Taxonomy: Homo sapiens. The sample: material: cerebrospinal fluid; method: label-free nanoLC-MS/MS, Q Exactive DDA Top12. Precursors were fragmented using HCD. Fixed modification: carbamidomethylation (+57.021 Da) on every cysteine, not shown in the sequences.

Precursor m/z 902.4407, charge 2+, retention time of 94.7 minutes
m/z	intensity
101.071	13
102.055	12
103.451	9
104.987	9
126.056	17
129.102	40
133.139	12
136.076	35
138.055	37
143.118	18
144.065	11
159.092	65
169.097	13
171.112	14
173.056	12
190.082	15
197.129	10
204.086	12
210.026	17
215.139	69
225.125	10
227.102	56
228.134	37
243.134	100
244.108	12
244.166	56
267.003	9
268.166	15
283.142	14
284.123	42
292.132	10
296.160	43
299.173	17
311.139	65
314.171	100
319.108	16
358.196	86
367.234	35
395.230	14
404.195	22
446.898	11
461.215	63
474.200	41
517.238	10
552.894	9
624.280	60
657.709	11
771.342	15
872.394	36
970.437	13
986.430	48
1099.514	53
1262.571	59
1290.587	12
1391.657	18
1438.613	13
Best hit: ELAVQYLNTFYGCPK isolated at M+1
Confidence: 0.90
Calculated monoisotopic mass: 1801.8709 Da
Matched intensity: 61%
Bonds covered: 11 of 14
Source protein: 72 kDa type IV collagenase (MMP2, P08253)
Precursor neutral mass: 1802.867 Da (M+1 peak)
Stretches of unproven order: E1-L2, V4-Q5, P14-K15
Fragment matches:
* 243.134 = b2+
* 314.171 = b3+
* 215.139 = a2+
* 311.139 = int FY
* 461.215 = y4+
* 624.280 = y5+
* 1262.571 = y10+
* 244.166 = y2+
* 1099.514 = y9+
* 986.430 = y8+
* 296.160 = b3-H2O+
* 129.102 = y1-H2O+
* 228.134 = int VQ
* 872.394 = y7+
* 136.076 = imm(Y)
* 404.195 = y3+
* 143.118 = int AV-CO
* 299.173 = int AVQ
* 771.342 = y6+
* 283.142 = int FY-CO
* 171.112 = int AV
* 395.230 = b4-H2O+
* 101.071 = imm(Q)
* 102.055 = a1+
* 225.125 = b2-H2O+